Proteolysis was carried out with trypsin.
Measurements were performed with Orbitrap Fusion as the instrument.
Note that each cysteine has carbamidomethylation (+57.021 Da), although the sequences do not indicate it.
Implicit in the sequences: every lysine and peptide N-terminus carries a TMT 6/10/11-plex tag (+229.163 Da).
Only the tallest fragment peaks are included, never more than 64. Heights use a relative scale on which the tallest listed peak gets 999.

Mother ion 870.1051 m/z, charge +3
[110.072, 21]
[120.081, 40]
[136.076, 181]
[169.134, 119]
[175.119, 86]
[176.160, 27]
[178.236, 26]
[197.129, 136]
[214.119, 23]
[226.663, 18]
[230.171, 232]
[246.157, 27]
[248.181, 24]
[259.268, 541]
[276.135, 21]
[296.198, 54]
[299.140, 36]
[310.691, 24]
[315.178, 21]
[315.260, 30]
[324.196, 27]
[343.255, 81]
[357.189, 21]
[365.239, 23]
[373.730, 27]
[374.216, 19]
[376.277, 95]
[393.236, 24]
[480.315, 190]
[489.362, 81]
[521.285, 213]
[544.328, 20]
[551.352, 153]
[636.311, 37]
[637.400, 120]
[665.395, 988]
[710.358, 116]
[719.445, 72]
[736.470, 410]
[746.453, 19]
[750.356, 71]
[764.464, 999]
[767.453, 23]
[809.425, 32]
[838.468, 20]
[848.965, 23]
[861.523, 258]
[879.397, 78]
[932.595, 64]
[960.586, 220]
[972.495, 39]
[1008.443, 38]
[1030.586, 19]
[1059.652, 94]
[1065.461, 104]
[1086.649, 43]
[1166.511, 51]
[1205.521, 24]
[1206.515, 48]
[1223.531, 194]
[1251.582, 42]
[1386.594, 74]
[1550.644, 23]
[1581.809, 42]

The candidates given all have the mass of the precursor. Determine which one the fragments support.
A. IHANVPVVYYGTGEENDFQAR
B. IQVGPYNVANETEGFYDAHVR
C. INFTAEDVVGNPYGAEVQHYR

A, peptide IHANVPVVYYGTGEENDFQAR. The counts of b and y ions that match are 20 for A, 2 for B and 2 for C.

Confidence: 0.99
Peak assignments: immonium H (110.07); immonium F (120.08); immonium Y (136.08); int VP-CO (169.13); y1+ (175.12); int VP (197.13); int NV (214.12); tag ion (230.17); y2+ (246.16); int FQ (276.14); int VPV (296.20); a1+ (315.26); b4-H2O++ (324.20); b1+ (343.26); y3-NH3+ (357.19); b5-H2O++ (373.73); y3+ (374.22); b2+ (480.32); y4+ (521.29); b3+ (551.35); y5+ (636.31); a4+ (637.40); b4+ (665.40); a5+ (736.47); b5-H2O+ (746.45); y6+ (750.36); b5+ (764.46); b6+ (861.52); y7+ (879.40); a7+ (932.60); b7+ (960.59); y8+ (1008.44); b8+ (1059.65); y9+ (1065.46); y10+ (1166.51); y11-H2O+ (1205.52); y11-NH3+ (1206.52); y11+ (1223.53); y12+ (1386.59)